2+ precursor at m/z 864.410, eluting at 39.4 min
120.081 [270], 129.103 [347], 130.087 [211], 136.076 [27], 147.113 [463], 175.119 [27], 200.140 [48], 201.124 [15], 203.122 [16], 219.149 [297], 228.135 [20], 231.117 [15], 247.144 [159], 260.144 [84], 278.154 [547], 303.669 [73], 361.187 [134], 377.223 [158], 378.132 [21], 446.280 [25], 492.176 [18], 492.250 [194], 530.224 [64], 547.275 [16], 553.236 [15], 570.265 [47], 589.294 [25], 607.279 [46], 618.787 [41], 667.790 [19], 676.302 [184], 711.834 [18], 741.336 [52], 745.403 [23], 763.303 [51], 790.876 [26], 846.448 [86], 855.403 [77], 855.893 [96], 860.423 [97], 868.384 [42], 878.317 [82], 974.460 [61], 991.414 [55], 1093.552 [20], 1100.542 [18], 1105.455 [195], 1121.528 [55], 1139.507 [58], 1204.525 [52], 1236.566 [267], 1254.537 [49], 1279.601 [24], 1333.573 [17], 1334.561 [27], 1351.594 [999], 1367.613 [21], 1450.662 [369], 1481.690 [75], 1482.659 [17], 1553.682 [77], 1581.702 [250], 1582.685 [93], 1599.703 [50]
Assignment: FVNIDRDNFDDVMK
Match confidence: 0.99
Next best: none found
Mods: none | Explained intensity: 85% | Cleavages seen: 13 of 13 | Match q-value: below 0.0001
Peak annotations:
- 147.113: y1
- 278.154: y2
- 377.223: y3
- 492.250: y4
- 607.279: y5
- 868.384: y7
- 1139.507: y9
- 570.265: y9++
- 1254.537: y10
- 1367.613: y11
- 1481.690: y12
- 741.336: y12++
- 790.876: y13++
- 247.144: b2
- 361.187: b3
- 589.294: b5
- 745.403: b6
- 860.423: b7
- 974.460: b8
- 1121.528: b9
- 1236.566: b10
- 618.787: b10++
- 1351.594: b11
- 676.302: b11++
- 1450.662: b12
- 1581.702: b13
- 129.103: y1-H2O
- 130.087: y1-NH3
- 260.144: y2-H2O
- 1333.573: b11-H2O
- 1334.561: b11-NH3
- 667.790: b11-NH3++
- 219.149: a2
- 1093.552: a9
- 855.403: prec-H2O++
- 855.893: prec-NH3++
- 200.140: int NI-CO
- 203.122: int VM-CO
- 228.135: int NI
- 231.117: int VM
- 378.132: int FDD
- 492.176: int DNFD
- 120.081: imm. F

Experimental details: This one is from Burkholderia sp. H5.7(2011). The sample: strain: SRS-46; genome: SAMN08567954; material: cells; treatment: uranyl nitrate; dose: 1000 µM uranium; time: 1 day; medium: 4 M medium with 0.04% yeast extract. Protease used: trypsin. MS/MS acquired on Q Exactive.